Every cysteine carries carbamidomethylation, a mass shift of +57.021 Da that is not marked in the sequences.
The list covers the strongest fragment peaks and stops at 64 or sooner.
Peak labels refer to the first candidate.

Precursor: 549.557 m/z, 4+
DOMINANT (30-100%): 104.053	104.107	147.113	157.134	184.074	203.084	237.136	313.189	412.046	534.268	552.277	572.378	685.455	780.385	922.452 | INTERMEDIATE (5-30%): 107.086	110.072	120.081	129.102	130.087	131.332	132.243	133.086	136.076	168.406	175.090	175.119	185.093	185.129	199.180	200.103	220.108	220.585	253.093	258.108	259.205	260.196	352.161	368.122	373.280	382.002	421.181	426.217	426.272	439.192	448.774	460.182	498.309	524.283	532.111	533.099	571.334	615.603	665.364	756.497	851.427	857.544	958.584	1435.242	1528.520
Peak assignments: b5 552.277, int. IAQ 313.189, y5 572.378, b9 922.452, b5-18 534.268, int. AI-28 157.134, b7 780.385, M immonium 104.053, int. AM 203.084, y6 685.455, y1 147.113, b2 237.136, y1-17 130.087, int. AM-28 175.090, b4-18 421.181, int. DAA 258.108, int. AQ 200.103, y9 958.584, y8 857.544, a5 524.283, y1-18 129.102, y2 260.196, y7 756.497, b4 439.192, int. HD 253.093, int. AI 185.129, int. IAQL 426.272, y3 373.280, H immonium 110.072, b6 665.364, b8 851.427, b8^2+ 426.217, b3 352.161
Peptide matches: {"VHDSILDAAMAITTAIAQLIK": "99%"}
Modifications: none | Chemical formula: C97H167N25O30S | Theoretical neutral mass: 2194.2031 Da | From protein: Cytoskeleton assembly control protein Sla2 (eat-2, Q7SDY1)

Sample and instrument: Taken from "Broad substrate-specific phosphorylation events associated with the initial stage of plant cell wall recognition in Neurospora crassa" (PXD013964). Species sampled: Neurospora crassa. Conditions of this sample: strain: FGSC 2489; genotype: wild type; medium: Vogel's salts, pre-grown on 2% sucrose; treatment: D-galacturonic acid + L-rhamnose; dose: 1 mM each; time: 2 minute. Digest: trypsin. The experiment used Q Exactive as its mass spectrometer.